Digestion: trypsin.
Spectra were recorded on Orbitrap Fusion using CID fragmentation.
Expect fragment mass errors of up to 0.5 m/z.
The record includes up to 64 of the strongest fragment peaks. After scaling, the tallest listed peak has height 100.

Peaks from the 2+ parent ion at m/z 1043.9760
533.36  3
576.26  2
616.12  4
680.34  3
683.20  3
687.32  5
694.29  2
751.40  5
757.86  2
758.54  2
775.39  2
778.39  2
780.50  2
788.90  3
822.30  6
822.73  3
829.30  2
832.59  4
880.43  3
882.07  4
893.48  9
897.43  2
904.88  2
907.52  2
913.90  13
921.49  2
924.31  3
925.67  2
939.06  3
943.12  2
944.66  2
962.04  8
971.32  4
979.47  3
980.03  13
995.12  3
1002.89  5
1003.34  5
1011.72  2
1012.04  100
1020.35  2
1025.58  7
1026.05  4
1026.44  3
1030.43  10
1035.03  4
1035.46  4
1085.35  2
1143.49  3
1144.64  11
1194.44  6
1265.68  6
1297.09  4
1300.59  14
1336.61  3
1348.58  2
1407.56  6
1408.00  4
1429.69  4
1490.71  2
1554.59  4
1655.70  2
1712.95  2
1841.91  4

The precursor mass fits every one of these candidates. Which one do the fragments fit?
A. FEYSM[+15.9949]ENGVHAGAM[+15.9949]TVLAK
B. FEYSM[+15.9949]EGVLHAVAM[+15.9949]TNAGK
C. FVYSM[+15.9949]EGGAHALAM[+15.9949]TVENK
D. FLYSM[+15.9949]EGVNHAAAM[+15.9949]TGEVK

The answer is FLYSM[+15.9949]EGVNHAAAM[+15.9949]TGEVK, option D. Matched fragment ions of the b and y series: 4 for A, 2 for B, 3 for C and 23 for D.

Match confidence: almost certain, 99%
Annotation: y5 533.36, y6 680.34, y7 751.40, y15^2 788.90, y8 822.30, y16^2 832.59, y9 893.48, y17^2 913.90, y10 1030.43, precursor-H2O^2 1035.03, y11 1144.64, b10 1194.44, b11 1265.68, y13 1300.59, b12 1336.61, b13 1407.56, y14 1429.69, b14 1554.59, b15 1655.70, b17 1841.91